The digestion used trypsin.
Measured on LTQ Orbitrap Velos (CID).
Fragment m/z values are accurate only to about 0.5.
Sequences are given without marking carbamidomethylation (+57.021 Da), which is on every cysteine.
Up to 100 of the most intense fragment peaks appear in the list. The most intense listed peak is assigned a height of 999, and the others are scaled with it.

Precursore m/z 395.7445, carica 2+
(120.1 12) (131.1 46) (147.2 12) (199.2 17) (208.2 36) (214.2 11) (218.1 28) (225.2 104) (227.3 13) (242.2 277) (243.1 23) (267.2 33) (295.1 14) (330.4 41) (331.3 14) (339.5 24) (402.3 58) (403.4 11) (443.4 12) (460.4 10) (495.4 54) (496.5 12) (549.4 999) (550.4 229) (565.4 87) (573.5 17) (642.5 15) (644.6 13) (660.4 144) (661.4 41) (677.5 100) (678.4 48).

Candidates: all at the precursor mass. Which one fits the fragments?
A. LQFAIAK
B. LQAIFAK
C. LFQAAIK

Selected: A, LQFAIAK.

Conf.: 0.99
Fragment assignments: 120.1 is immonium F, 147.2 is y1+, 218.1 is y2+, 225.2 is b2-NH3+, 242.2 is b2+, 339.5 is y6++, 402.3 is y4+, 403.4 is y4+ M+1, 549.4 is y5+, 550.4 is y5+ M+1, 660.4 is y6-NH3+, 661.4 is y6-NH3+ M+1, 677.5 is y6+, 678.4 is y6+ M+1